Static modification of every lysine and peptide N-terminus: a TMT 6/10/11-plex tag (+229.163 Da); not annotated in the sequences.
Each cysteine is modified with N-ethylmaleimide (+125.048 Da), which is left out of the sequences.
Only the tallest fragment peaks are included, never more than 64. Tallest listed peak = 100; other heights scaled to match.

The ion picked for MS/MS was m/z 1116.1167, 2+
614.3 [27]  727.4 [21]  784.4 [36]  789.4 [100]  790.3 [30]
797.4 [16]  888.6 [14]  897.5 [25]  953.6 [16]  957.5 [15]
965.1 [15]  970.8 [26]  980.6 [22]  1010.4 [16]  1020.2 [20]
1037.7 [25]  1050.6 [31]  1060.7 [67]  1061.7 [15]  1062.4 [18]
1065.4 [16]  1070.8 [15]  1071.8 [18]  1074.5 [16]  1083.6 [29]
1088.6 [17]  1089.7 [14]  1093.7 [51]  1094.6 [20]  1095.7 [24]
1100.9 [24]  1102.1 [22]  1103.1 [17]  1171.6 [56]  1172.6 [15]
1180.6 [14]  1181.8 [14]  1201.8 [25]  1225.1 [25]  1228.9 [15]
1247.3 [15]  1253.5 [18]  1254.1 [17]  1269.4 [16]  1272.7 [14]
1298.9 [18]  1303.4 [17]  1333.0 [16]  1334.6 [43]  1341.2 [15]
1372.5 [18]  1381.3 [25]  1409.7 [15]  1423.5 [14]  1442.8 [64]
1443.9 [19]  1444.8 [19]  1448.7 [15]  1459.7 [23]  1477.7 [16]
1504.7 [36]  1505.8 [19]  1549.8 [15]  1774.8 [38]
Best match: AIAELGIYPAVDPLD[Methyl]STSR, probability 30% or AIAELGIYPAVDPLDSTSR[Methyl], probability 10%
Localization is not certain.
Fragment annotation (best match):
789.4 → y7
1074.5 → y10
1171.6 → y11
1334.6 → y12
1504.7 → y14
614.3 → b4
727.4 → b5
784.4 → b6
897.5 → b7
1060.7 → b8
1442.8 → b12
790.3 → y7 13C
1061.7 → b8 13C
1172.6 → y11 13C
1443.9 → b12 13C
1505.8 → y14 13C

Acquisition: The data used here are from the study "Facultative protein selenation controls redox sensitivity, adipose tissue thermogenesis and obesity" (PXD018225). The specimen is from Mus musculus. Digestion of the proteins employed trypsin. Instrument and fragmentation method: LTQ Orbitrap Velos, CID. Low-resolution MS/MS; allow 0.5 m/z on fragment masses.